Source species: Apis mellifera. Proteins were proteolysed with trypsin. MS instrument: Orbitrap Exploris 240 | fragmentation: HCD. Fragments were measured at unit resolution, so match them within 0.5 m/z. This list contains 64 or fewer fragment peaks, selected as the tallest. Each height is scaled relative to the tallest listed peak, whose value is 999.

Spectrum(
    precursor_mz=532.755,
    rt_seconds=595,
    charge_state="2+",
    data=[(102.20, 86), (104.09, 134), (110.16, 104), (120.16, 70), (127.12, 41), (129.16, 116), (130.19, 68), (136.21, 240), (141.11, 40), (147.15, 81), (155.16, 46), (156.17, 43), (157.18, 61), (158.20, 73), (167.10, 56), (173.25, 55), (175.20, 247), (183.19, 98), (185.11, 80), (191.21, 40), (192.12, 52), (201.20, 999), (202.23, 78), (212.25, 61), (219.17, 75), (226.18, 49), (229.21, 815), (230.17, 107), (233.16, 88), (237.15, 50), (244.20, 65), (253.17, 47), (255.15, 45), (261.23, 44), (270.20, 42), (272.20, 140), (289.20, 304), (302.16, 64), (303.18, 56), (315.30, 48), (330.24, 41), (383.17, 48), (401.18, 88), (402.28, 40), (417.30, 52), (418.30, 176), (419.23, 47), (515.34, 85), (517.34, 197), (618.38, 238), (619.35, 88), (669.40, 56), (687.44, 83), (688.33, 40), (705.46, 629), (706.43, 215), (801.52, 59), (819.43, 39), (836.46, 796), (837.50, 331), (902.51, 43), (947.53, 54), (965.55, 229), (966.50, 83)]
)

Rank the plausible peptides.
VEMSTVENR
Probability: 99%

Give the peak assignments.
* 104.09 = imm. M
* 157.18 = y1-18
* 158.20 = y1-17
* 175.20 = y1
* 201.20 = a2
* 229.21 = b2
* 272.20 = y2-17
* 289.20 = y2
* 401.18 = y3-17
* 418.30 = y3
* 517.34 = y4
* 618.38 = y5
* 619.35 = y5 iso1
* 687.44 = y6-18
* 705.46 = y6
* 706.43 = y6 iso1
* 819.43 = y7-17
* 836.46 = y7
* 837.50 = y7 iso1
* 947.53 = y8-18
* 965.55 = y8
* 966.50 = y8 iso1

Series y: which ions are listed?
y1, y2, y3, y4, y5, y6, y7 and y8.